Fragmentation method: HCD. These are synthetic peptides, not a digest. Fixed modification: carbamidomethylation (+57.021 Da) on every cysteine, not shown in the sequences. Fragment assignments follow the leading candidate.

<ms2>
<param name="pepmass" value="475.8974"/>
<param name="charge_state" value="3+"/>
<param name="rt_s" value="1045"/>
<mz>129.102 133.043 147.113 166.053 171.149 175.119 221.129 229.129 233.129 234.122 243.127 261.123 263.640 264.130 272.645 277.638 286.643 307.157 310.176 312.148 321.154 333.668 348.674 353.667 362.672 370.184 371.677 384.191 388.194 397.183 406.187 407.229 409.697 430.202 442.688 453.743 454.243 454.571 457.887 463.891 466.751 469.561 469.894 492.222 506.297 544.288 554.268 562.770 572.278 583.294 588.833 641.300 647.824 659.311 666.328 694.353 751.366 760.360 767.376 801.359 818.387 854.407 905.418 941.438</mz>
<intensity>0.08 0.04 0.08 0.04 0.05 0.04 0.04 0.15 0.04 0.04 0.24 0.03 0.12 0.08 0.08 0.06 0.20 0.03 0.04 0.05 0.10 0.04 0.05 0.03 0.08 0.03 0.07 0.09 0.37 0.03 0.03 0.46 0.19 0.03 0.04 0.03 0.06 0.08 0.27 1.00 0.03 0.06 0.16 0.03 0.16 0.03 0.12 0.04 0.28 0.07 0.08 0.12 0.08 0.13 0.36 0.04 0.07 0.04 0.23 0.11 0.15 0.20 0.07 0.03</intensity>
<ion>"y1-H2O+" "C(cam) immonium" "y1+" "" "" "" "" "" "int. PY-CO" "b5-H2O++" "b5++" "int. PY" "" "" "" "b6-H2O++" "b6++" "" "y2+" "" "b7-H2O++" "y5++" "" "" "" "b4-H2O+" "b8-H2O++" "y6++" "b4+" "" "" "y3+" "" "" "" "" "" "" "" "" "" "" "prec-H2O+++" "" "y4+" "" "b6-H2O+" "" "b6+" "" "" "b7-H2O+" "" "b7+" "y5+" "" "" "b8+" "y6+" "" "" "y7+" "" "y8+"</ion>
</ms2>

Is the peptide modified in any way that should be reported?
None.

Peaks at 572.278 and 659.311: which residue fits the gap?
Here the gap is 87.033, a match for serine (S) with its residue mass of 87.032.

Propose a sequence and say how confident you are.
SRGSPSSTCVPYK (confident, 99%)

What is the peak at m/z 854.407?
m/z 854.407 = y7+; the last 7 residues (STCVPYK), charge 1+.

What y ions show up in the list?
y1, y2, y3, y4, y5, y6, y7 and y8.

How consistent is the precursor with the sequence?
Compared with the calculated m/z (475.8979), the error amounts to -1.0 ppm.

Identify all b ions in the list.
b4, b5, b6, b7 and b8.